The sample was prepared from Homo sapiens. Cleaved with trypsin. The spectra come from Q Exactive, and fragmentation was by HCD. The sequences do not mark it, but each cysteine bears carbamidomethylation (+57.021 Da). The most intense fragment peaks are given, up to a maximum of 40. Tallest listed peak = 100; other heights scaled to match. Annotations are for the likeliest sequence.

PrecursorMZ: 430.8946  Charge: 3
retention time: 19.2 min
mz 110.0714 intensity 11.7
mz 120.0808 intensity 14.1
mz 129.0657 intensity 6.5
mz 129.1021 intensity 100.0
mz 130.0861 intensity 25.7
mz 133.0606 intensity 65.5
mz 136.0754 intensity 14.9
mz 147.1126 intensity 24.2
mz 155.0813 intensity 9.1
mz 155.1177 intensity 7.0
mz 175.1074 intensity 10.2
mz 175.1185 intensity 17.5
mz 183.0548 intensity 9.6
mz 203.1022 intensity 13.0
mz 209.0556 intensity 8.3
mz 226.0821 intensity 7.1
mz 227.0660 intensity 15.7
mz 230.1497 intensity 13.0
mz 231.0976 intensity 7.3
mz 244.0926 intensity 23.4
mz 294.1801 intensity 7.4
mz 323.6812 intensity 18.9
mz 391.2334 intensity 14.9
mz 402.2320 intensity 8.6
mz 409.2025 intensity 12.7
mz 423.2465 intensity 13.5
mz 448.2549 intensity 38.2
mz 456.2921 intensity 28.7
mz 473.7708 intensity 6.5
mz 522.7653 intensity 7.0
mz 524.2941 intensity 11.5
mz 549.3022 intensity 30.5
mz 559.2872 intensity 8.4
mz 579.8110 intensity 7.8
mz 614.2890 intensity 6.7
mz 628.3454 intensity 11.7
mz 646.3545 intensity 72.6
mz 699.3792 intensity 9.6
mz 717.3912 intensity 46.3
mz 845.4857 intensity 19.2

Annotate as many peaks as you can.
120.0808	immonium F
129.1021	y1-H2O
130.0861	y1-NH3
147.1126	y1
155.0813	int. GP
175.1074	int. TT-CO
203.1022	int. TT
226.0821	b2-H2O
227.0660	b2-NH3
230.1497	int. TK
244.0926	b2
294.1801	y2
323.6812	y6²⁺
391.2334	y3
402.2320	int. TTKA
423.2465	y8²⁺
448.2549	y4
473.7708	y9²⁺
524.2941	y10²⁺
549.3022	y5
579.8110	y11-NH3²⁺
628.3454	y6-H2O
646.3545	y6
699.3792	y7-H2O
717.3912	y7
845.4857	y8

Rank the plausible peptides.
{"DQTTKAPTGPFK": 0.99}